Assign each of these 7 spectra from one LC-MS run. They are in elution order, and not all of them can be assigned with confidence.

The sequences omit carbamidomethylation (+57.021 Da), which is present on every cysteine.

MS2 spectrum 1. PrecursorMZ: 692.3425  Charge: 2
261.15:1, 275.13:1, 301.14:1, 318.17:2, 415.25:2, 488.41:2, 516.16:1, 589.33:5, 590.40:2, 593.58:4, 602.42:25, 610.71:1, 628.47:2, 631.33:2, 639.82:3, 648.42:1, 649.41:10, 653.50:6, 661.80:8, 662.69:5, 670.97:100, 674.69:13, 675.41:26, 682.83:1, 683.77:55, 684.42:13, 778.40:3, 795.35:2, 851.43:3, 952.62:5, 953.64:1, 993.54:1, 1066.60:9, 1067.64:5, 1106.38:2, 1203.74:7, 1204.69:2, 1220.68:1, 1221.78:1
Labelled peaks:
y2 +NK 261.15
y4 +NL 488.41
y5 +T 589.33
y7 +YV 851.43
y8 +T 952.62
y9 +N 1066.60
y10 +H 1203.74
y10++ 602.42
b2 +(+43.01)-HH 318.17
b6 795.35
b3-NH3 415.25
b6-NH3 778.40
precursor-H2O++ 683.77
y5 iso1 590.40
y8 iso1 953.64
y9 iso1 1067.64
y10 iso1 1204.69
ID: (+43.01)-HHNTYVTNLNK (probable, 90%)
Mass error: +1.0 ppm
Protein: Superoxide dismutase [Mn] (sodA, P54375)
Residues: 31-41

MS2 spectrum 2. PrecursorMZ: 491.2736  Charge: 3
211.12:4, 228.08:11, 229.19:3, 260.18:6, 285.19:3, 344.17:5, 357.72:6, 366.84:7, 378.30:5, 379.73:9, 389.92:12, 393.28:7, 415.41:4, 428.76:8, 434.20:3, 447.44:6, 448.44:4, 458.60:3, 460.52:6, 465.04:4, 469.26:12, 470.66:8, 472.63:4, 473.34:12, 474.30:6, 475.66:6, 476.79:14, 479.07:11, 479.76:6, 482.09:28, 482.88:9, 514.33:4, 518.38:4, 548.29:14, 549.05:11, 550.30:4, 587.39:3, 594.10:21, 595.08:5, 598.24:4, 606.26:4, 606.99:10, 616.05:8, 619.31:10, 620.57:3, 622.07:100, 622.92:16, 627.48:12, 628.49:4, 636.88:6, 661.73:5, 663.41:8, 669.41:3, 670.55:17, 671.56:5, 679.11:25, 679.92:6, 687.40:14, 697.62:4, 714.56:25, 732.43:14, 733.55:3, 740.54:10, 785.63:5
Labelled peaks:
y2 +IK 260.18
y6 714.56
y7 +A 785.63
y7++ 393.28
y8++ +A 428.76
y12++ 636.88
b7 687.40
b8++ +A 379.73
b12++ 606.99
b5-H2O or y4-NH3 469.26
ID: AQSEAEAAGK(+43.01)IIIK (probable, 90%)
Mass error: -3.6 ppm
Protein: Isocitrate dehydrogenase [NADP] (icd, P39126)
Residues: 269-282

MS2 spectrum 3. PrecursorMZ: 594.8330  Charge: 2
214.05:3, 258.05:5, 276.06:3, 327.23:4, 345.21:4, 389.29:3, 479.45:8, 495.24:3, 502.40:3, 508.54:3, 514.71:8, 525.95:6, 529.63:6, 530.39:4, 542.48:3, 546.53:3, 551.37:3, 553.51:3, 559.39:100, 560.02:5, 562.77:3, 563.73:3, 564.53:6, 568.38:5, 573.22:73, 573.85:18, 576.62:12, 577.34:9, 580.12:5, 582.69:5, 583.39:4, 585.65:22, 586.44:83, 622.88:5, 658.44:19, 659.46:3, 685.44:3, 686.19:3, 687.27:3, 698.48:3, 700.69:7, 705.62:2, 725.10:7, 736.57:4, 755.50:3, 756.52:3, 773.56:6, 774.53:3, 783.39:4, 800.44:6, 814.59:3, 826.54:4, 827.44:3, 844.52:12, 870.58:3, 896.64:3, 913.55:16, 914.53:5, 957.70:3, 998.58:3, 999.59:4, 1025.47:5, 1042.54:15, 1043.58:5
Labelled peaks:
y3 +LEK 389.29
y4 +I 502.40
y5 +R 658.44
y6 +D 773.56
y7 +A 844.52
b3 +(+43.01)-STL 345.21
b7 800.44
b8 +L 913.55
b9 +E 1042.54
y6-H2O 755.50
y7-H2O 826.54
b2-H2O 214.05
b3-H2O 327.23
b7-NH3 783.39
b9-NH3 1025.47
precursor-H2O++ 585.65
y6 iso1 774.53
b8 iso1 914.53
b9 iso1 1043.58
ID: (+43.01)-STLADRILEK (probable, 85%)
Mass error: +0.4 ppm
Protein: Elongation factor 4 (lepA, P37949)
Residues: 28-37

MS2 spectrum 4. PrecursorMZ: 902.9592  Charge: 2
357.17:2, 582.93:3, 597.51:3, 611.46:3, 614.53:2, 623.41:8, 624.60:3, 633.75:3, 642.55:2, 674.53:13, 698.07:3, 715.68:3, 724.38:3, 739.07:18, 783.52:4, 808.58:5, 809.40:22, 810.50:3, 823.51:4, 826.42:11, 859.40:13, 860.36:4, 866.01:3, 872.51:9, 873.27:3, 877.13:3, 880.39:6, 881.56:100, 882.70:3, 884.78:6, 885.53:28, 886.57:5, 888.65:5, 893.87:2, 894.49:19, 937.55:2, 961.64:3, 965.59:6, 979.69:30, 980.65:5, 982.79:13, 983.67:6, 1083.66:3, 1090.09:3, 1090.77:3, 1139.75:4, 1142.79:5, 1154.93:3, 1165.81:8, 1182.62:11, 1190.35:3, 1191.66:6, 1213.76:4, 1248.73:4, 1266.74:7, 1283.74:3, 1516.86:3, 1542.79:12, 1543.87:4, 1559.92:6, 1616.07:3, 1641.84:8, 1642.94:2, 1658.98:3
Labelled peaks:
y5 623.41
y7 +TV 823.51
y9 +GV 979.69
y11 +PD 1191.66
y12++ +R 674.53
y13++ +E 739.07
b7 826.42
b10 +GVT 1083.66
b11 +V 1182.62
b12 +T 1283.74
b14 +FE 1559.92
b15 +V 1658.98
y9-H2O 961.64
b7-NH3 809.40
b9-NH3 965.59
b12-NH3 1266.74
b14-NH3 1542.79
b15-NH3 1641.84
y5 iso1 624.60
b7-NH3 iso1 810.50
y9 iso1 980.65
b14-NH3 iso1 1543.87
b15-NH3 iso1 1642.94
ID: (+43.01)-GVEERPDGVTVTFEVK (probable, 85%)
Mass error: +2.0 ppm
Protein: Dihydrolipoyl dehydrogenase (pdhD, P21880)
Residues: 243-258

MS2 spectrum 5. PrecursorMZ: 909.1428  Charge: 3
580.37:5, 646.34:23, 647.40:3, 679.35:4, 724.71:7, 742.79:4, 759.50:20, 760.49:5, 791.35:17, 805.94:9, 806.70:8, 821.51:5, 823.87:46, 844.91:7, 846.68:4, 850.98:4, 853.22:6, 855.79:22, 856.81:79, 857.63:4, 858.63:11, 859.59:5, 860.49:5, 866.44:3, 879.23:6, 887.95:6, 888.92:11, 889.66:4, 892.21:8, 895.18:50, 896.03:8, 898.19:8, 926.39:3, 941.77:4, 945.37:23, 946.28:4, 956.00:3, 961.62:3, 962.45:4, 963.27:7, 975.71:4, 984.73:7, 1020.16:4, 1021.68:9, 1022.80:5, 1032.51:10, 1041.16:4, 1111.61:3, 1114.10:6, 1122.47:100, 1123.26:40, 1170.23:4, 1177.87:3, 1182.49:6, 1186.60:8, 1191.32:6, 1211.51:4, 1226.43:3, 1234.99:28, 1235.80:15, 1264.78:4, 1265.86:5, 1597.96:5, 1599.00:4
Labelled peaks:
y6 646.34
y7 +I 759.50
y8 +V 858.63
y9 +Y 1021.68
y11 +NE 1264.78
y15++ 888.92
y16++ +I 945.37
y19++ +PQE 1122.47
y20+++ +K 791.35
y21++ +P 1234.99
y21+++ 823.87
y22+++ +V 856.81
b5 580.37
b14++ 853.22
y6 iso1 647.40
y7 iso1 760.49
y8 iso1 859.59
y9 iso1 1022.80
ID: (+43.01)-DVPKPQEIREILNEYVIGQDQAK (probable, 85%)
Mass error: -0.6 ppm
Protein: ATP-dependent Clp protease ATP-binding subunit ClpX (clpX, P50866)
Residues: 60-82

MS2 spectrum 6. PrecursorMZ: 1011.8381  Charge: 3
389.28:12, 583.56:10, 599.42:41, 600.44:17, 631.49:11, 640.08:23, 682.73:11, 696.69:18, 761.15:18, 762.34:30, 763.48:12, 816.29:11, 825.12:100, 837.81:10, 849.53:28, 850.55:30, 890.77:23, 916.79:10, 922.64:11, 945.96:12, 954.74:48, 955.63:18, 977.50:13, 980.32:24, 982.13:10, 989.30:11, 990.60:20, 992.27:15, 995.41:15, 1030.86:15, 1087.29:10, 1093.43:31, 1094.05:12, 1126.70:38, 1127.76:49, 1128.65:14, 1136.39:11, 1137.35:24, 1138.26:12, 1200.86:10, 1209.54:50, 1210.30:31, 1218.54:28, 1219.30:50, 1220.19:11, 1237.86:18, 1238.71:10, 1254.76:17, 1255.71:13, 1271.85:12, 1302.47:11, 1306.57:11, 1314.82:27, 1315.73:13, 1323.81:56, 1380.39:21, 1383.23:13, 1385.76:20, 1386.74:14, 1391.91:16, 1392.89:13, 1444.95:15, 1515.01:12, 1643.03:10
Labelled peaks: nothing assigned
ID: unidentified

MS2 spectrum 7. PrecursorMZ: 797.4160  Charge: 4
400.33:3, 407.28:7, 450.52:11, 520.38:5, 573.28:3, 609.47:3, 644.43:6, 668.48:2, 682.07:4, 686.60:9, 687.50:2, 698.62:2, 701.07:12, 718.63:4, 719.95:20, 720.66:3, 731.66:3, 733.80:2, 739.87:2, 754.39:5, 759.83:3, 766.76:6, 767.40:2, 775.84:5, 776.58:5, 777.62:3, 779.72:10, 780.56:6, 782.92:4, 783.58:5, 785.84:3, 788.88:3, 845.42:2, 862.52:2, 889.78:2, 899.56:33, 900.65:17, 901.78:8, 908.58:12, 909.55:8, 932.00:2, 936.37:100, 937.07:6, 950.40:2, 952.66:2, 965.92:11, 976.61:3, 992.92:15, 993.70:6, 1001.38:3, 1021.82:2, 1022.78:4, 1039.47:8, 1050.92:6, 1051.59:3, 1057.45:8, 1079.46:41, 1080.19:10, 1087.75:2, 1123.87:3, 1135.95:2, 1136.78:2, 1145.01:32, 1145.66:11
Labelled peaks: nothing assigned
ID: no reliable match

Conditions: This sample is of Bacillus subtilis subsp. subtilis str. 168 origin. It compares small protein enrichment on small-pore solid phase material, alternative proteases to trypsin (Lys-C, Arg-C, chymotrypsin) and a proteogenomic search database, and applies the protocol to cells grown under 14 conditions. Sample details: strain: 168 trp+; material: cells; extract: Lys-C digest; method: LTQ Orbitrap Elite, CID. Protease for the digest: trypsin. Ion dissociation was performed by CID. Fragments were measured at unit resolution, so match them within 0.5 m/z.